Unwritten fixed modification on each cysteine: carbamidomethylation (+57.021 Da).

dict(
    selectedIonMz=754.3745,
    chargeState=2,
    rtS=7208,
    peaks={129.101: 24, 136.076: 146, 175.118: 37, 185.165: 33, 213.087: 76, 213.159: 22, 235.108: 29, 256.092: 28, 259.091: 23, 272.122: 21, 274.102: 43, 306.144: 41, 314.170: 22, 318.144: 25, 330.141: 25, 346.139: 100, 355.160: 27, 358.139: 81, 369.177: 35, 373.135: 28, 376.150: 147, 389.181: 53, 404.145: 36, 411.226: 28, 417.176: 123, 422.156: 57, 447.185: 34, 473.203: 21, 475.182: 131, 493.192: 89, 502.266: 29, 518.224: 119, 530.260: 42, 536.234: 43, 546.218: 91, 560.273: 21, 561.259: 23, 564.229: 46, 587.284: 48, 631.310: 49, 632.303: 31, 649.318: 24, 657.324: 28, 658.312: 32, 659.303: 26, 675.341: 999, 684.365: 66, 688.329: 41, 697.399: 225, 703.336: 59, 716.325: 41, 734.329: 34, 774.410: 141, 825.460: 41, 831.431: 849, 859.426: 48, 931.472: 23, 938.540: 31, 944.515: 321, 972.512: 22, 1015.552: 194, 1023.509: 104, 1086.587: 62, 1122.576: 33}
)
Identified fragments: 136.076 [imm. Y], 175.118 [y_1], 235.108 [internal YA], 259.091 [b_2], 306.144 [internal YAA], 404.145 [b_3-H2O], 422.156 [b_3], 475.182 [b_4-H2O], 493.192 [b_4], 536.234 [a_5], 546.218 [b_5-H2O], 560.273 [y_6-H2O], 561.259 [y_6-NH3], 564.229 [b_5], 657.324 [y_7-H2O], 658.312 [y_7-NH3], 659.303 [b_6-H2O], 675.341 [y_7], 716.325 [b_7-H2O], 734.329 [b_7], 774.410 [y_8], 831.431 [y_9], 944.515 [y_10], 1015.552 [y_11], 1086.587 [y_12]
Sequences that fit:
#1 ET[Formyl]YAALGVPTGSASR	75%
#2 [Formyl]-ETYAALGVPTGSASR	10%
Same sequence; the site is what is uncertain.
Precursor neutral mass: 1506.734 Da

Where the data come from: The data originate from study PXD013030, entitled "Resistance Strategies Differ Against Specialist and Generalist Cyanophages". The sample: organism: Synechococcus; treatment: cyanophage infection. Protein digestion was performed with trypsin. Precursors were fragmented using HCD; instrument: Q Exactive.